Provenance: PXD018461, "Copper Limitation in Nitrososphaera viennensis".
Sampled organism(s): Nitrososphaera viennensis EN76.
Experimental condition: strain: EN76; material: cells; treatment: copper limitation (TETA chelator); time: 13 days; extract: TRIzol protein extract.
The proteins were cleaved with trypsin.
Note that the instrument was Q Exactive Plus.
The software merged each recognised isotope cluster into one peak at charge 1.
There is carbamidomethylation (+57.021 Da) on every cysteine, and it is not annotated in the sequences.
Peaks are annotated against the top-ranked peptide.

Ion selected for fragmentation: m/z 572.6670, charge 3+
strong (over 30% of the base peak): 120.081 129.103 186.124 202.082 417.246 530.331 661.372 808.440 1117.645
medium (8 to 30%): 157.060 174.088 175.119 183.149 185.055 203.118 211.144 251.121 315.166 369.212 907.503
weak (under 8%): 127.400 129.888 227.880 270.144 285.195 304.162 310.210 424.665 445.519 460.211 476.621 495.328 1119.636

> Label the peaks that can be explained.
175.119 (y1), 304.162 (y2), 417.246 (y3), 530.331 (y4), 661.372 (y5), 808.440 (y6), 907.503 (y7), 1117.645 (y9), 202.082 (b2), 315.166 (b3), 185.055 (b2-NH3), 174.088 (a2), 183.149 (internal PL-CO), 186.124 (internal GK), 211.144 (internal PL), 285.195 (internal VGK), 310.210 (internal PLV), 120.081 (immonium F)

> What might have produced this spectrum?
SNLVGKPLVFMLLER
Confidence: 99%
Close rivals: none in contention

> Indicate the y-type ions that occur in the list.
y1, y2, y3, y4, y5, y6, y7 and y9.